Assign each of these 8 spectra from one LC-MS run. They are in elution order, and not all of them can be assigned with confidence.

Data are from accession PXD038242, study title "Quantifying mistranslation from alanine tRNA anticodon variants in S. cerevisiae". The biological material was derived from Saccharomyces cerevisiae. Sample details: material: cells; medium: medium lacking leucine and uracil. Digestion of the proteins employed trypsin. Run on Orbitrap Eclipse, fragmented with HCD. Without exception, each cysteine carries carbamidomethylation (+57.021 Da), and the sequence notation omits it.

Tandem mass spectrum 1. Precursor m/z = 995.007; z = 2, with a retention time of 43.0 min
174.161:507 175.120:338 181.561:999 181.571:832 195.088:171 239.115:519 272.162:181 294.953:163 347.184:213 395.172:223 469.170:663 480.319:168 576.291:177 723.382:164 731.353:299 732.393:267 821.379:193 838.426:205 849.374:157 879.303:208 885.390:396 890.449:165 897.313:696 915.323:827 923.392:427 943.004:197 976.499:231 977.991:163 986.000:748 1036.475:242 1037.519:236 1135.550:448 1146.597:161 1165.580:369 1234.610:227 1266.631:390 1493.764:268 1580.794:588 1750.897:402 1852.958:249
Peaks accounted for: y_1 = 175.120 | y_4 = 576.291 | y_7 = 890.449 | y_8 = 1037.519 | y_9 = 1165.580 | y_10 = 1266.631 | y_12 = 1493.764 | y_13 = 1580.794 | y_14 = 1750.897 | b_2 = 239.115 | b_6 = 723.382 | precursor-H2O^2 = 986.000
Match: HTK[Acetyl]SGK[Acetyl]TQFSNLQICR 90%
Monoisotopic mass: 1987.9898 Da | Bond coverage: 9 of 15 | Protein's organism: Saccharomyces cerevisiae | Observed mass: 1987.999 Da | Order not fixed by the main ion series: H1-T2, G5-K6, S10-L12, Q13-C15

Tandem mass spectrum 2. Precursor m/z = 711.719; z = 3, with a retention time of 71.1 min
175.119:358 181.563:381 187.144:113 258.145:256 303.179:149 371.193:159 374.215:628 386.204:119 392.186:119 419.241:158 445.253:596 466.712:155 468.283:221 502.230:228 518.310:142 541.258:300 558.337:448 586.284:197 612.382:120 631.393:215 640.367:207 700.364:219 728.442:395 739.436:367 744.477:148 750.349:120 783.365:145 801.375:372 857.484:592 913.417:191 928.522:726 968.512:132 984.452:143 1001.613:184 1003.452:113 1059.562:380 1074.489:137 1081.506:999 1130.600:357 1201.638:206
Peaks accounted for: y_1 = 175.119 | y_2 = 303.179 | y_3 = 374.215 | y_6 = 750.349 | y_7 = 913.417 | y_8 = 984.452 | y_9 = 1081.506 | y_9^2 = 541.258 | b_5 = 640.367 | b_6 = 739.436 | b_8-H2O^2 = 468.283 | b_9-NH3^2 = 518.310 | internal EK[Acetyl]A = 371.193
Match: K[Acetyl]VEK[Acetyl]AVITVPAYFNDAQR 90%
Monoisotopic mass: 2132.1266 Da | Bond coverage: 9 of 17 | Observed mass: 2132.135 Da | Order not fixed by the main ion series: K1-A5, I7-V9, F13-D15

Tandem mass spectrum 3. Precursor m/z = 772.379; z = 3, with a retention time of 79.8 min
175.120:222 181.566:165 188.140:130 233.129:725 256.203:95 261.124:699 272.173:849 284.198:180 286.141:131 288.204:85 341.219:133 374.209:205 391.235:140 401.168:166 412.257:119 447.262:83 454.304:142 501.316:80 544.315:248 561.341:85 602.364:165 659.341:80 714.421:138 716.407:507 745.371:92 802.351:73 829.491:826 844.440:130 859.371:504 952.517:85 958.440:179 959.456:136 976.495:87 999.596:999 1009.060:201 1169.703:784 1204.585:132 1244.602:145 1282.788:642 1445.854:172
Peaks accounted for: y_1 = 175.120 | y_2 = 272.173 | y_6 = 802.351 | y_7 = 859.371 | y_8 = 958.440 | b_2 = 284.198 | b_3 = 412.257 | b_5 = 745.371 | b_6 = 844.440 | b_9 = 1244.602 | a_2 = 256.203 | internal DK[Acetyl]D = 401.168
Match: K[Acetyl]LQWM[Oxidation]VDK[Acetyl]DLVGNWDDPR 85%
Monoisotopic mass: 2314.1052 Da | Bond coverage: 10 of 17 | Protein's organism: Saccharomyces cerevisiae | Observed mass: 2314.115 Da | Order not fixed by the main ion series: K1-L2, W4-M5, D7-D9, N13-D16

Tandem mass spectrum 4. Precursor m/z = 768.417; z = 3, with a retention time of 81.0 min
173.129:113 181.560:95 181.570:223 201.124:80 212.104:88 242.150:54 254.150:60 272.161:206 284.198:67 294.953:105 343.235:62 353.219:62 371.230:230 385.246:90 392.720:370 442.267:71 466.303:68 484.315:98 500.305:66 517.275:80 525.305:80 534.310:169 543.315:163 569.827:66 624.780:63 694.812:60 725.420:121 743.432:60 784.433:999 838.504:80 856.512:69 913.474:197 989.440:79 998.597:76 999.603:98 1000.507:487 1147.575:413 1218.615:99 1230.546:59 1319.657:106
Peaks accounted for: y_4 = 517.275 | y_6 = 784.433 | y_6^2 = 392.720 | y_7 = 913.474 | y_8 = 1000.507 | y_9 = 1147.575 | y_10 = 1218.615 | y_11 = 1319.657 | b_3 = 272.161 | b_4 = 442.267 | b_5 = 543.315 | b_7 = 743.432 | b_8 = 856.512 | b_3-H2O = 254.150 | b_5-H2O = 525.305 | b_7-H2O = 725.420 | b_8-H2O = 838.504 | b_10-H2O^2 = 534.310 | b_11-H2O^2 = 569.827 | internal SI-CO = 173.129 | internal SI = 201.124 | internal LQ = 242.150 | internal IK[Acetyl] = 284.198 | internal SIK[Acetyl]-H2O = 353.219 | internal SIK[Acetyl] = 371.230 | internal IK[Acetyl]T = 385.246
Match: ASIK[Acetyl]TSLLQTAFSEPK[Acetyl]ENVR 90%
Monoisotopic mass: 2302.2169 Da | Bond coverage: 12 of 19 | Protein's organism: Saccharomyces cerevisiae | Observed mass: 2302.229 Da | Order not fixed by the main ion series: A1-I3, S6-L7, P15-K16, E17-R20

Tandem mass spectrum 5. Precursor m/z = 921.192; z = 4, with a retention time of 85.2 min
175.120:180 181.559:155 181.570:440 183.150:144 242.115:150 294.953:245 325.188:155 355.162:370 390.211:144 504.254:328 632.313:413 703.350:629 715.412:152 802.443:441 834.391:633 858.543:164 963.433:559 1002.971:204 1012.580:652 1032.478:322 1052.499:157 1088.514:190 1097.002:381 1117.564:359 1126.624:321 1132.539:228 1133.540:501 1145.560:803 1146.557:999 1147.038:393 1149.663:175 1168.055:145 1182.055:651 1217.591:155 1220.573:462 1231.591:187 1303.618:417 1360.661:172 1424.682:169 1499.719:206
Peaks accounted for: y_1 = 175.120 | y_3 = 390.211 | y_4 = 504.254 | y_5 = 632.313 | y_6 = 703.350 | y_7 = 834.391 | y_8 = 963.433 | y_10 = 1133.540 | y_11 = 1220.573 | b_22^2 = 1097.002 | b_24^2 = 1182.055 | b_25^2 = 1231.591 | b_27^2 = 1303.618 | b_29^2 = 1424.682 | b_3-H2O = 242.115
Match: STATGPSEAVWY[Phospho]GPPKAANLGGVAVSGLEMAQNSQR 35%; else STATGPS[Phospho]EAVWYGPPKAANLGGVAVSGLEMAQNSQR 20%; else ST[Phospho]ATGPSEAVWYGPPKAANLGGVAVSGLEMAQNSQR 10%; else S[Phospho]TATGPSEAVWYGPPKAANLGGVAVSGLEMAQNSQR 10%
Observed mass: 3680.739 Da

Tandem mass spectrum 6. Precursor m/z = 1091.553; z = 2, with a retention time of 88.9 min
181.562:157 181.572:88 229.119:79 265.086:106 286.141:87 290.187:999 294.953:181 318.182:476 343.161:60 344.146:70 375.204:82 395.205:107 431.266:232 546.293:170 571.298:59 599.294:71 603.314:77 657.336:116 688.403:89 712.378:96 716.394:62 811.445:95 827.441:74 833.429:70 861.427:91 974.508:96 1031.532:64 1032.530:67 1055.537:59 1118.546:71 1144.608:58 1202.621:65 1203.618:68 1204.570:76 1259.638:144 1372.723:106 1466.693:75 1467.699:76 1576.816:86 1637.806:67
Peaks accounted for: y_2 = 265.086 | y_10 = 1204.570 | y_12 = 1466.693 | b_2 = 318.182 | b_3 = 431.266 | b_4 = 546.293 | b_5 = 603.314 | b_6 = 716.394 | b_10 = 1202.621 | b_11 = 1372.723 | b_13 = 1576.816 | a_2 = 290.187 | a_6 = 688.403 | internal LD = 229.119 | internal LDG = 286.141 | internal VED = 344.146 | internal K[Acetyl]GF = 375.204 | internal SHK[Acetyl] = 395.205 | b_10 iso1 = 1203.618 | y_12 iso1 = 1467.699
Match: K[Acetyl]FLDGIYVSHK[Acetyl]GFIVEDM 90%
Monoisotopic mass: 2181.0816 Da | Bond coverage: 10 of 17 | Protein's organism: Saccharomyces cerevisiae | Observed mass: 2181.091 Da | Order not fixed by the main ion series: K1-F2, Y7-V8, S9-H10, G12-F13, I14-E16, D17-M18

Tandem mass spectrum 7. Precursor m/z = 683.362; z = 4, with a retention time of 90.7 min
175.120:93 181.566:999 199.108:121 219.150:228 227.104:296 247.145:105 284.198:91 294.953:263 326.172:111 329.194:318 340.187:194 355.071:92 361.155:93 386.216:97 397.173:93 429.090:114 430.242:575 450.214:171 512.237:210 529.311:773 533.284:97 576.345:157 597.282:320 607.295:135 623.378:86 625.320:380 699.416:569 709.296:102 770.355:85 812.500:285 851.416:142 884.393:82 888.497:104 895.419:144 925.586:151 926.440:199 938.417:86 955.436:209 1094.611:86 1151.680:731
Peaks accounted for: y_1 = 175.120 | y_3 = 329.194 | y_4 = 430.242 | y_5 = 529.311 | y_6 = 699.416 | y_7 = 812.500 | y_8 = 925.586 | y_10 = 1151.680 | y_10^2 = 576.345 | y_15^2 = 888.497 | b_2 = 247.145 | b_5 = 607.295 | b_6 = 770.355 | b_7 = 884.393 | b_8 = 955.436 | b_8-NH3 = 938.417 | a_2 = 219.150 | internal TP = 199.108 | internal PE = 227.104 | internal K[Acetyl]L = 284.198 | internal LPE = 340.187 | internal SCI = 361.155 | internal PEDK[Acetyl] = 512.237 | internal PELLK[Acetyl] = 623.378 | internal PEDK[Acetyl]L = 625.320
Match: FVSCIYNAPEDK[Acetyl]LPELLK[Acetyl]VTPGR 90%
Monoisotopic mass: 2729.4098 Da | Bond coverage: 13 of 22 | Protein's organism: Saccharomyces cerevisiae | Observed mass: 2729.419 Da | Order not fixed by the main ion series: F1-V2, S3-I5, P9-L13, P14-E15, P21-G22

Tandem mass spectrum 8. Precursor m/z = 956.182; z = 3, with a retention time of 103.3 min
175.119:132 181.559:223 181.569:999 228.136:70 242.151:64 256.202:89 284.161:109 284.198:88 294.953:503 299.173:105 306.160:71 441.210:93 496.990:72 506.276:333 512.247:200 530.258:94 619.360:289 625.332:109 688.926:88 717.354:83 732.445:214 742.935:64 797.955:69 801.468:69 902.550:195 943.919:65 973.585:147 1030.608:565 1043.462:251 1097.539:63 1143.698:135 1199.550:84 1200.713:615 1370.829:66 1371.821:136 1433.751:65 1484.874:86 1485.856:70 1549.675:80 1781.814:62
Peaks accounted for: y_1 = 175.119 | y_2 = 306.160 | y_4 = 506.276 | y_5 = 619.360 | y_6 = 732.445 | y_7 = 902.550 | y_8 = 973.585 | y_9 = 1030.608 | y_10 = 1143.698 | y_11 = 1200.713 | y_12 = 1370.829 | y_13 = 1484.874 | y_13^2 = 742.935 | b_7 = 530.258 | y_14-H2O^2 = 797.955 | b_6-H2O = 441.210 | b_7-H2O = 512.247 | b_8-H2O = 625.332 | internal K[Acetyl]G = 228.136 | internal AK[Acetyl] = 242.151 | internal K[Acetyl]L-CO = 256.202 | internal K[Acetyl]L = 284.198 | internal GAK[Acetyl] = 299.173
Match: AGATGTAISFFTEQNK[Acetyl]GLGAK[Acetyl]LISIMR 90%
Monoisotopic mass: 2865.5059 Da | Bond coverage: 13 of 26 | Protein's organism: Saccharomyces cerevisiae | Observed mass: 2865.524 Da | Order not fixed by the main ion series: A1-A7, I8-Q14, S24-I25